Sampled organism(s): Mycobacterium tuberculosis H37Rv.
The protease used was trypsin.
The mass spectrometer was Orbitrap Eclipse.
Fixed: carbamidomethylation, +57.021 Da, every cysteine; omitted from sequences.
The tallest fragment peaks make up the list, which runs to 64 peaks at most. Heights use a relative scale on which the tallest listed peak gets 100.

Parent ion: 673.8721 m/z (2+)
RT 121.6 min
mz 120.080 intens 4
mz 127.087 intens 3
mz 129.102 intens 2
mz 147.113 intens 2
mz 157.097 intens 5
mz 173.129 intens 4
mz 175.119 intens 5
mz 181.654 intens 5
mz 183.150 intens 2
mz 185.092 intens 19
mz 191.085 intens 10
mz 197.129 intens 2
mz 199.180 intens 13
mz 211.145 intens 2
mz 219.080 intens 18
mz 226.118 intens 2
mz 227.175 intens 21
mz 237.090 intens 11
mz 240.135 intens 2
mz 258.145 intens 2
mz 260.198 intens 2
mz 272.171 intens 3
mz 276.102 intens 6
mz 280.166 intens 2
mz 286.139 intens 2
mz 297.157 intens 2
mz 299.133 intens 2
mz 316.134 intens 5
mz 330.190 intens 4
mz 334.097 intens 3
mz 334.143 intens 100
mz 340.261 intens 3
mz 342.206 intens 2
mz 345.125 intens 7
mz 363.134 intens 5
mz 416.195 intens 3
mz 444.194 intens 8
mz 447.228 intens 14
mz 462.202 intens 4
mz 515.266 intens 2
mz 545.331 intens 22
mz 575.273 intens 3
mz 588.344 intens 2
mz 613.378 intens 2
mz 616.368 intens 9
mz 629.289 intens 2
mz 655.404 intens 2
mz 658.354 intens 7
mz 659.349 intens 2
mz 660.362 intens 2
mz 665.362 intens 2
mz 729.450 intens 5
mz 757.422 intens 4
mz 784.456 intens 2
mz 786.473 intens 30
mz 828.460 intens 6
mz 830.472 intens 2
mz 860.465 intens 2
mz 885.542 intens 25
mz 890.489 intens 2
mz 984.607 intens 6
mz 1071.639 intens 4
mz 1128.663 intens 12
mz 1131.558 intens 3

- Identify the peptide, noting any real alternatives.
  1) M(+15.99)AGSVVGLAPSTLK (secure, 99%)

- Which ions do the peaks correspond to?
  147.113: y1
260.198: y2
545.331: y5
616.368: y6
729.450: y7
786.473: y8
885.542: y9
984.607: y10
1071.639: y11
1128.663: y12
219.080: b2
276.102: b3
363.134: b4
462.202: b5
129.102: y1-H2O
299.133: b4-CH4SO
345.125: b4-H2O
444.194: b5-H2O
191.085: a2
665.362: p-NH3++
286.139: int. PST

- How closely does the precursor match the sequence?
  Error in ppm: +1.6 (calculated m/z 673.8710).